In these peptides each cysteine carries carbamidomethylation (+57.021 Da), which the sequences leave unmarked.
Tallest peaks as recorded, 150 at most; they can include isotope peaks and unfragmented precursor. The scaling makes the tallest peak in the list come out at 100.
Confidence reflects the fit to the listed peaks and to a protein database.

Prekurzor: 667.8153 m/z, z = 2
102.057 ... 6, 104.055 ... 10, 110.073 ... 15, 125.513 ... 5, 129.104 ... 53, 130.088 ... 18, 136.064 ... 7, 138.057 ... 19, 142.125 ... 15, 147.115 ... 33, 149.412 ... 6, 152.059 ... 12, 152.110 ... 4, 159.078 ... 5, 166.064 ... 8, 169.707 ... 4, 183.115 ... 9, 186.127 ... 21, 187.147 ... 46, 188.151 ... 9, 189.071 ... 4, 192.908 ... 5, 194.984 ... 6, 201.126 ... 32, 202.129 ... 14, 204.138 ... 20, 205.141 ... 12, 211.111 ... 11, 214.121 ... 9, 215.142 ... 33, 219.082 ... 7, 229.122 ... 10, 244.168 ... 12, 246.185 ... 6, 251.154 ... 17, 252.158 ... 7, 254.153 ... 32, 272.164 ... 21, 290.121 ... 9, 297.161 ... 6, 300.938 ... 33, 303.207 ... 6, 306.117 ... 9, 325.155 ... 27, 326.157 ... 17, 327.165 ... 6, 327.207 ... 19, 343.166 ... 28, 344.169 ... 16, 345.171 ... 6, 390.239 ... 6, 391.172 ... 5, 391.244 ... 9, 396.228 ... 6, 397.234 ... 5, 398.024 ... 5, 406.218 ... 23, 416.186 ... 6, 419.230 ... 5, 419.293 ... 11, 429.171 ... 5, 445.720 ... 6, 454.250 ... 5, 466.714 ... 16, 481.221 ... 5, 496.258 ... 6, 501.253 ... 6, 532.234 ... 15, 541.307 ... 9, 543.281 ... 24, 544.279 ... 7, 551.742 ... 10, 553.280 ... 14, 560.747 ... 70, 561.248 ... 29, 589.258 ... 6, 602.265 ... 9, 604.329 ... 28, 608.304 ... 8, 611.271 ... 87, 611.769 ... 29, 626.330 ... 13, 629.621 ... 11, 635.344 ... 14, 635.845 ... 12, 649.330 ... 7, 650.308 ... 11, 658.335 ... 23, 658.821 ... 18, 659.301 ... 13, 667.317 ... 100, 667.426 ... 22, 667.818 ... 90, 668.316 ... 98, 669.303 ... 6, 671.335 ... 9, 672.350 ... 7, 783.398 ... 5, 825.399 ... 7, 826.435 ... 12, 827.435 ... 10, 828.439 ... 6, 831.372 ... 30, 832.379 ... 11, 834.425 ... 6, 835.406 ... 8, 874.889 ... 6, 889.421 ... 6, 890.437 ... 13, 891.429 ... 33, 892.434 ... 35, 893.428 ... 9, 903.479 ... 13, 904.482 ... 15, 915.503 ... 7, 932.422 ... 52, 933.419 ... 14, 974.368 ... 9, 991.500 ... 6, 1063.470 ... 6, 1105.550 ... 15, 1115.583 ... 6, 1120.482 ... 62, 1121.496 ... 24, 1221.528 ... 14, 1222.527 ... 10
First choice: ITGMTCQHCVK (confidence 0.99)
PTMs: only the fixed ones
Elemental formula: C53H91N17O17S3
Explained intensity: 49%
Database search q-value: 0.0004
Source protein: Copper chaperone CopZ (copZ, A0A2R7ZU22)
Residues: 7-17
Species: Carnobacterium divergens
Peak identities: 147.12 [y1] | 246.19 [y2] | 406.22 [y3] | 543.28 [y4] | 671.34 [y5] | 831.37 [y6] | 416.19 [y6^2+] | 932.42 [y7] | 466.71 [y7^2+] | 1063.47 [y8] | 532.23 [y8^2+] | 1120.48 [y9] | 560.75 [y9^2+] | 1221.53 [y10] | 611.27 [y10^2+] | 215.14 [b2] | 272.16 [b3] | 129.10 [y1-H2O] | 130.09 [y1-NH3] | 551.74 [y9-H2O^2+] | 602.27 [y10-H2O^2+] | 254.15 [b3-H2O] | 187.15 [a2] | 244.17 [a3] | 659.30 [precursor-NH3^2+] | 667.82 [precursor^2+] | 159.08 [internal TG] | 189.07 [internal GM] | 290.12 [internal TGM] | 391.17 [internal TGMT] | 104.06 [imm. M] | 110.07 [imm. H] | 188.15 [a2 13C] | 561.25 [y9^2+ 13C] | 611.77 [y10^2+ 13C] | 668.32 [precursor^2+ 13C] | 832.38 [y6 13C] | 933.42 [y7 13C] | 1222.53 [y10 13C]

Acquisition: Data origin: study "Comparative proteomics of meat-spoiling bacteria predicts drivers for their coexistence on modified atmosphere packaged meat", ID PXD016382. Conditions of this sample: material: bacterial cells; medium: meat simulation medium; time: exponential growth phase. The protein sample was treated with trypsin for digestion. The peptide ions were fragmented by HCD; the mass spectrometer was Q Exactive HF-X.